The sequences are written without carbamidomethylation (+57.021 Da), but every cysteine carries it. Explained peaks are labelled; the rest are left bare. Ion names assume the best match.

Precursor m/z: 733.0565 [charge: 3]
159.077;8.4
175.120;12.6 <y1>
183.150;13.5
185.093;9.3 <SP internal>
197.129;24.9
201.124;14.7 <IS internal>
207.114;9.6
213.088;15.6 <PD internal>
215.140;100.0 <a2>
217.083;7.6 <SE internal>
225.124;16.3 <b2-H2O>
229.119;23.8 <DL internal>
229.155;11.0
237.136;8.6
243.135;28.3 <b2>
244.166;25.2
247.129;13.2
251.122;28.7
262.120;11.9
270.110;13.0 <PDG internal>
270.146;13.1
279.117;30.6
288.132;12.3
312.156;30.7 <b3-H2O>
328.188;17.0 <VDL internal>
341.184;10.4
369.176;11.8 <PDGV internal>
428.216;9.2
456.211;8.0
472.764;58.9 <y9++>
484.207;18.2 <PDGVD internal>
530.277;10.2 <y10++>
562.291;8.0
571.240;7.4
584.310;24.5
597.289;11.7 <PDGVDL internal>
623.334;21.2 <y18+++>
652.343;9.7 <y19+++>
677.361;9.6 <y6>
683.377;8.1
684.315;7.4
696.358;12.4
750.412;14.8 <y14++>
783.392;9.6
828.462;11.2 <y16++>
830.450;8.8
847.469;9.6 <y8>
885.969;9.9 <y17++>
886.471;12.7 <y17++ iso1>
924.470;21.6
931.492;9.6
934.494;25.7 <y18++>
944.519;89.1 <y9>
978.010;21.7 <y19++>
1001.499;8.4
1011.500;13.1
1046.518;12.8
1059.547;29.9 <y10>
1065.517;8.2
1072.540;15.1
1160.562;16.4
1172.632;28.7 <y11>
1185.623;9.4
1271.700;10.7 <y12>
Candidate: EISPDGVDLVLDPLGGSETKR (almost certain)
Calculated monoisotopic mass: 2196.1274 Da | Error: +9.2 ppm | Share of listed intensity explained: 62% | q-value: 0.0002 | Species: Nematostella vectensis | Measured neutral mass: 2196.148 Da

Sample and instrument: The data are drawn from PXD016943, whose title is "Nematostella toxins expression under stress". Origin (species): Nematostella vectensis. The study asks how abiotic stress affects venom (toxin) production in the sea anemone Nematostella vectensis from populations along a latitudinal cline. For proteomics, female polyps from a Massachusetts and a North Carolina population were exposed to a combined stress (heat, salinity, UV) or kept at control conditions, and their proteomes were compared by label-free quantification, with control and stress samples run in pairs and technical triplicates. Sample conditions: material: whole polyps (3 females pooled); strain: North Carolina population; treatment: control (20 °C, normal conditions). Enzymatic digestion was performed using trypsin. Acquisition: HCD on Q Exactive.